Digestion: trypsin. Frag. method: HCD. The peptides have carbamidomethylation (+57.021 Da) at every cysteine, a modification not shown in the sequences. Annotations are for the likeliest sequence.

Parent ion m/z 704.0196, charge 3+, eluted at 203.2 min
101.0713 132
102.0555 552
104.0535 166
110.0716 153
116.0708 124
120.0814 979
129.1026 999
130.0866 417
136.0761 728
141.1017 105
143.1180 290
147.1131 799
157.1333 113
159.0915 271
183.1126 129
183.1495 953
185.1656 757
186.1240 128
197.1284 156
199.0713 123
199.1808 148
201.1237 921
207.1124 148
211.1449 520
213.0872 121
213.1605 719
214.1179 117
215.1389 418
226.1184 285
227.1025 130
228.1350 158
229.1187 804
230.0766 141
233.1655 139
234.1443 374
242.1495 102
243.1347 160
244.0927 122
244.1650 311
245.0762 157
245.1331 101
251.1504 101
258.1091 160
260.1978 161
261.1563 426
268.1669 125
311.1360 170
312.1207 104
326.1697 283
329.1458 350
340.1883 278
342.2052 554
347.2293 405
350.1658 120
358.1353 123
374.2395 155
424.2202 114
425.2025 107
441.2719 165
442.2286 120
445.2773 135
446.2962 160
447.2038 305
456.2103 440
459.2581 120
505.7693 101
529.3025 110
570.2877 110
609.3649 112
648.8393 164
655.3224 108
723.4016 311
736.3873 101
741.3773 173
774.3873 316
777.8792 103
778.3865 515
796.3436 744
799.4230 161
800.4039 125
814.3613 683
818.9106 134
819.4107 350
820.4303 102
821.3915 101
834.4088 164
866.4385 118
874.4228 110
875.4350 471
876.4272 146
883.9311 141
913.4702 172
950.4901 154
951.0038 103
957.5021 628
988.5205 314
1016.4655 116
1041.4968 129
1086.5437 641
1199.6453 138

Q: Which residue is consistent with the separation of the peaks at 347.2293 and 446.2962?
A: The separation is 99.0669, consistent with valine (V) at residue mass 99.0684.

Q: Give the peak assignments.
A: a1 (101.0713), imm. E (102.0555), imm. F (120.0814), y1-H2O (129.1026), y1-NH3 (130.0866), imm. Y (136.0761), y1 (147.1131), y4-NH3++ (215.1389), y2 (234.1443), b2 (258.1091), b3-H2O (311.1360), b3-NH3 (312.1207), internal DPL (326.1697), b3 (329.1458), internal PLE (340.1883), y3 (347.2293), b4-H2O (424.2202), b4-NH3 (425.2025), b4 (442.2286), y4 (446.2962), b5 (570.2877), y5 (609.3649), y11++ (648.8393), y6 (723.4016), b7-H2O (796.3436), b7 (814.3613), y8 (957.5021), y9 (1086.5437)

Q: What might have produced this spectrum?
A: QEALQEDPLESFNYVLSK
Assignment confidence: 99%

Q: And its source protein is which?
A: DNA excision repair protein ERCC-6-like (ERCC6L, Q2NKX8), residues 854 to 871.

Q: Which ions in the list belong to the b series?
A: b2, b3, b4, b5 and b7.